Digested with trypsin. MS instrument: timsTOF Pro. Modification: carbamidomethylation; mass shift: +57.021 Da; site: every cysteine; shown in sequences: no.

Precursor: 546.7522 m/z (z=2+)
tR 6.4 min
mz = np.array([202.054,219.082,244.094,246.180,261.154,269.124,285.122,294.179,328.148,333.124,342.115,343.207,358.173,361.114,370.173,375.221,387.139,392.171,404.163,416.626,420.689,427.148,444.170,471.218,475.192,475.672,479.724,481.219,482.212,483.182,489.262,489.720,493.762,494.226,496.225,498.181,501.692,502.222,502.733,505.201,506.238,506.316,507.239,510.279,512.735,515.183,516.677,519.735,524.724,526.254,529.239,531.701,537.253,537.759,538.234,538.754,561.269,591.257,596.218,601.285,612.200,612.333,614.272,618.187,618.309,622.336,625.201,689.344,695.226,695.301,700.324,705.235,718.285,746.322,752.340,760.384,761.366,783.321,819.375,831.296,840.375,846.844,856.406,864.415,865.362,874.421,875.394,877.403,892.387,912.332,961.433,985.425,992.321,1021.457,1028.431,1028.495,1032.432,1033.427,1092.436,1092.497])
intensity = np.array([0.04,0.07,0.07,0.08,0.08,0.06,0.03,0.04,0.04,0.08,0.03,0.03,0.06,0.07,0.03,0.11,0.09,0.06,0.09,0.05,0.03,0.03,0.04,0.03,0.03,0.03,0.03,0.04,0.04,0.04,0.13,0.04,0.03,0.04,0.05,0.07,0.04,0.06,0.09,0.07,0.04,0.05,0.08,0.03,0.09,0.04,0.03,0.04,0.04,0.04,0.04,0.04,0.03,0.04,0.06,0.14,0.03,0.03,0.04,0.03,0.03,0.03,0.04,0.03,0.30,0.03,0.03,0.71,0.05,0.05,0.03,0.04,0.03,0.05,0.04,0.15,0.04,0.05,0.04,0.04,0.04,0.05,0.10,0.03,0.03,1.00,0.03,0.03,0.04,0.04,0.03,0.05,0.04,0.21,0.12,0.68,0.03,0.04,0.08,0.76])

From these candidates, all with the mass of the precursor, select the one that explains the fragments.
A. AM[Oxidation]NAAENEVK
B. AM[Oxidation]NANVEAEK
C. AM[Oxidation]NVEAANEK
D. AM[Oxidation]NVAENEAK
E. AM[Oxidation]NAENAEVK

Which one? A, AM[Oxidation]NAAENEVK. Series b and y, matched ions: 13 for A, 8 for B, 5 for C, 6 for D and 10 for E.

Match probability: 0.99
What each peak is: y2 +VK at 246.180, y3 +E at 375.221, y4 +N at 489.262, y5 +E at 618.309, y6 +A at 689.344, y7 +A at 760.384, y8 +N at 874.421, y9 +M[Oxidation] at 1021.457, b2 +AM[Oxidation] at 219.082, b3 +N at 333.124, b4 +A at 404.163, b5 +A at 475.192, b7 +EN at 718.285, y5-NH3 at 601.285, y8-H2O at 856.406, y9-H2O++ at 502.222, b3-CH4SO at 269.124, b4-NH3 at 387.139, b8-CH4SO at 783.321, precursor-NH3++ at 538.234, precursor at 1092.497, internal AENE at 444.170